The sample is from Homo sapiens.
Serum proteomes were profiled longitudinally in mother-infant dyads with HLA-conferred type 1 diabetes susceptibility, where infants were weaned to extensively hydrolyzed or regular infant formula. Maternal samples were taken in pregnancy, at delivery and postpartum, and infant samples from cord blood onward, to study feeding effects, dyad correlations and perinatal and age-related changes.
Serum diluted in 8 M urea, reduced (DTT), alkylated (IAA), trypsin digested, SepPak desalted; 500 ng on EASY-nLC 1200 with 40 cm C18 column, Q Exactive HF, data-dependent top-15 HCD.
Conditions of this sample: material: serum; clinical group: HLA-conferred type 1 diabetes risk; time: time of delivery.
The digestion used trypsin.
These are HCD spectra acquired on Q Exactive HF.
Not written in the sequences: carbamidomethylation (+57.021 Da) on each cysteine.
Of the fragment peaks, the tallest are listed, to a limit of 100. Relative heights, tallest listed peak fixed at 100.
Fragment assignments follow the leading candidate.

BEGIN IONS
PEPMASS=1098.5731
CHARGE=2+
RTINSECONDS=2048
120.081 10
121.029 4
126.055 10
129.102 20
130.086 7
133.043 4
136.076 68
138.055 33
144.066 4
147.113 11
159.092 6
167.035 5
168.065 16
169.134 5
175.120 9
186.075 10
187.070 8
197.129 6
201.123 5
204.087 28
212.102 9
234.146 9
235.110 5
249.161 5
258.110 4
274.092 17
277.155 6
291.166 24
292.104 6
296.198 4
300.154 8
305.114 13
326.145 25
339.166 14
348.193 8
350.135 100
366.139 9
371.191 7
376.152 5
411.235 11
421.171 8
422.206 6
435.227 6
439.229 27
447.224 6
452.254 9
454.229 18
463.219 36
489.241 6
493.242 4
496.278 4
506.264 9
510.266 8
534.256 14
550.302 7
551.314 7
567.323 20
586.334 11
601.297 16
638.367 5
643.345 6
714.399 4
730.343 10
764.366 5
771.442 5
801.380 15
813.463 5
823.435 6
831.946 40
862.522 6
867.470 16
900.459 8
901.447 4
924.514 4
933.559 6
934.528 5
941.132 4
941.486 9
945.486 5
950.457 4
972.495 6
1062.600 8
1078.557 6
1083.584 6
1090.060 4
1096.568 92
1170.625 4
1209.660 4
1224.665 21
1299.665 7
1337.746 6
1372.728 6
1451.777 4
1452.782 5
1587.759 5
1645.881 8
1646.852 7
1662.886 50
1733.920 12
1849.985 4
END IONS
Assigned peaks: 350.135 is b3, 1096.568 is y10, 136.076 is imm Y, 1662.886 is y15, 831.946 is y15(2+), 463.219 is b4, 439.229 is int(PNNL), 326.145 is int(PNN), 291.166 is y3, 1224.665 is y11, 129.102 is y1-18, 567.323 is int(PNNLK), 454.229 is y4, 601.297 is y5, 867.470 is y16(2+), 801.380 is y7, 534.256 is b5, 1733.920 is y16, 147.113 is y1, 120.081 is imm F, 730.343 is y6, 506.264 is a5, 212.102 is int(PN), 234.146 is y2, 187.070 is b2, 300.154 is int(VAE), 348.193 is int(AYL), 130.086 is y1-17, 1078.557 is y10-18, 643.345 is int(PVVAEF), 435.227 is a4, 1337.746 is y12, 197.129 is int(PV), 277.155 is int(YL), 447.224 is int(VAEF), 823.435 is y15-17(2+), 1452.782 is y13 13C, 235.110 is int(AY), 249.161 is int(YL-28), 169.134 is int(PV-28), 296.198 is int(PVV), 1090.060 is precursor-17(2+), 496.278 is int(PVVAE), 1451.777 is y13
Assignment: DAYLAPNNLKPVVAEFYGSK
Certainty: secure
Modified residues: none
Calculated mass: 2195.1263 Da
Mass error: +2.4 ppm
Share of listed intensity explained: 65%
Cleavages seen: 15 of 19
From protein: Serotransferrin (TF, P02787)
Species: Homo sapiens